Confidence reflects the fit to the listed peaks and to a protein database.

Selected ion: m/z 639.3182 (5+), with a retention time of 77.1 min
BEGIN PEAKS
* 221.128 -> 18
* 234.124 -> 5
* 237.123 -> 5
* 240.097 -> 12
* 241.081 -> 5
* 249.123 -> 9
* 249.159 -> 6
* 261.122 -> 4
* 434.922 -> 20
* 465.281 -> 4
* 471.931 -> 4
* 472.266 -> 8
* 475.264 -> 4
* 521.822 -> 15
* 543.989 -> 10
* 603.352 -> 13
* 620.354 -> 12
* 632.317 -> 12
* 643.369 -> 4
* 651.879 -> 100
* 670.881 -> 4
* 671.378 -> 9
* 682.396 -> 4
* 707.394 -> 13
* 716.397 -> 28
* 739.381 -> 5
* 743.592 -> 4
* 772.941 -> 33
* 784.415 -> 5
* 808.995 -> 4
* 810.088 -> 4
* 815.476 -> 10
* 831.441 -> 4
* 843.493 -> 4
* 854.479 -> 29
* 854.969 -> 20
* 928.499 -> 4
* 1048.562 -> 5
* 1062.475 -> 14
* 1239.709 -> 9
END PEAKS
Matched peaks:
- 465.281: y7²⁺
- 521.822: y8²⁺
- 603.352: y9²⁺
- 651.879: y10²⁺
- 434.922: y10³⁺
- 716.397: y11²⁺
- 772.941: y12²⁺
- 854.479: y13²⁺
- 643.369: y10-NH3²⁺
- 707.394: y11-H2O²⁺
- 240.097: b2-H2O
- 241.081: b2-NH3
- 261.122: int(PY)
Shortlist:
#1 EQWTKYEEENFYLEPYLKEVIRER isolated at M+1 (prob. 0.85)
Modifications: none
Monoisotopic mass: 3190.5611 Da
Protein match: Cytochrome b-c1 complex subunit 7 (UQCRB, P14927)
Organism: Homo sapiens
Observed mass: 3191.555 Da (M+1 peak)

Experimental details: Taxonomy: Homo sapiens. Sample conditions: clinical group: rheumatoid arthritis; material: CD14+ monocytes; method: LC-MS/MS Q Exactive. Enzyme used for proteolysis: trypsin. The spectra were recorded with HCD fragmentation.